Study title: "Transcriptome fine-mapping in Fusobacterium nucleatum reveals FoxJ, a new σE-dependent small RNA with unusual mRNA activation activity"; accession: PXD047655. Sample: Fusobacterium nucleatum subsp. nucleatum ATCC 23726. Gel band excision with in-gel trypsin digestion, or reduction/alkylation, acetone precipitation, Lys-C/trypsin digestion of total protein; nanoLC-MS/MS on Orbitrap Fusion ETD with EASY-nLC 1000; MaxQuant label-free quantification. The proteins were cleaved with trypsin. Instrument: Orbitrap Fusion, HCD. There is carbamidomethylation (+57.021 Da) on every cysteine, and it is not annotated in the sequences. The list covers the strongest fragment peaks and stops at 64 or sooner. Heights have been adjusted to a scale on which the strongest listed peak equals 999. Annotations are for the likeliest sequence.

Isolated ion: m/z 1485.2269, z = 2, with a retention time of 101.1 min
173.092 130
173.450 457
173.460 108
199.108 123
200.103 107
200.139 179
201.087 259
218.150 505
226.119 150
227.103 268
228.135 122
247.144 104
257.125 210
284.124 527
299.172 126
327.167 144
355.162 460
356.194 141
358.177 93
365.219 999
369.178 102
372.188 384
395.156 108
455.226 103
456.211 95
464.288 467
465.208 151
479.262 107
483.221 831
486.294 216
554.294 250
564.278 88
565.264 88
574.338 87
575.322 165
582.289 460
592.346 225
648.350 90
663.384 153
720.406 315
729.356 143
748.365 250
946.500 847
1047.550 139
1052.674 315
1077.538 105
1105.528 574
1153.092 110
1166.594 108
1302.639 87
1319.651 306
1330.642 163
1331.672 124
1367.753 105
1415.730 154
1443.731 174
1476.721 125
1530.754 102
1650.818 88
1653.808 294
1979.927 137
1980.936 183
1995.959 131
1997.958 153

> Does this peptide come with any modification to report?
No, nothing to report.

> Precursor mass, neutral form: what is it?
2968.439 Da, which is the difference m/z − 1.00728 multiplied by 2.

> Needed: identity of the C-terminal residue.
Lysine, K.

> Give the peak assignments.
ion	m/z
y2 +AK	218.150
y3 +F	365.219
y4 +V	464.288
y5 +Q	592.346
y6 +A	663.384
y7 +G	720.406
y9 +PE	946.500
y10 +T	1047.550
y21^2	1153.092
b2 +AE	201.087
b10	1105.528
b12 +PQ	1330.642
b13 +I	1443.731
b14 +S	1530.754
y2-18	200.139
y5-17	575.322
b4-18	369.178
a2	173.092
a10	1077.538
a12	1302.639
a13	1415.730
precursor-17^2	1476.721
internal-GAQ	257.125
internal-PEG	284.124
internal-AQV	299.172
internal-PEGA	355.162
internal-GAQV	356.194
internal-PEGAQ	483.221
internal-PEGAQV	582.289

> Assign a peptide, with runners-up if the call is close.
AEVSYDNLGRPQISFNMTPEGAQVFAK (prob. 99%)